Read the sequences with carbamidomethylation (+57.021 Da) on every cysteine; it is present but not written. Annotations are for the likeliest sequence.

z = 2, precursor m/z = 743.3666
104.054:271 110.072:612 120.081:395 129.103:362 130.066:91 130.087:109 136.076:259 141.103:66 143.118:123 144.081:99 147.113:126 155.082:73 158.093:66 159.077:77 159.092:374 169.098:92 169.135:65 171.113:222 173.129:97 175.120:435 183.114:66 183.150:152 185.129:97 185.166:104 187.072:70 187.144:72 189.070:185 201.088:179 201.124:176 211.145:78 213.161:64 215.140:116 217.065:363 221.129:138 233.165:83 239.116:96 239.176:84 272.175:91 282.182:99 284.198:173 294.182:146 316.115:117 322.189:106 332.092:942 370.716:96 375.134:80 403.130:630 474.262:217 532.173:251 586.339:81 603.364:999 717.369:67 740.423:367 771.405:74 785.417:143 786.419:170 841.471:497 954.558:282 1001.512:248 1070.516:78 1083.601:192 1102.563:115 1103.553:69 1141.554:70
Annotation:
ion	m/z
y1	175.12
y2	322.19
y5	603.36
y6	740.42
y6^2+	370.72
y7	841.47
y8	954.56
y9	1083.60
b2	217.07
b3	332.09
b4	403.13
b5	532.17
y1-NH3	158.09
y5-NH3	586.34
a2	189.07
a4	375.13
PA-CO internal	141.10
DA-CO internal	159.08
PA internal	169.10
AI internal	185.13
DA internal	187.07
LT-CO internal	187.14
AE internal	201.09
LT internal	215.14
TH internal	239.12
PAI internal	282.18
DAE internal	316.12
M immonium	104.05
H immonium	110.07
F immonium	120.08
Top candidate: (fo)-GMDAELTHPAIFR (confidence 0.85)
PTMs: formylation on the N-terminus
Species: Kuenenia stuttgartiensis
Order not fixed by the main ion series: G1-M2, P9-I11

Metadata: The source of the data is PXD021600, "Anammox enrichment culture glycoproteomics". Species in the dataset: Candidatus Kuenenia stuttgartensis and Candidatus Brocadia sapporoensis. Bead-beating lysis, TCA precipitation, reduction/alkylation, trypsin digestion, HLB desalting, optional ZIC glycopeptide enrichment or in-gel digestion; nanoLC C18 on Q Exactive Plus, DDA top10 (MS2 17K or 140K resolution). Experimental condition: material: enrichment culture biomass. The proteins had been digested by trypsin. Fragmentation type: HCD.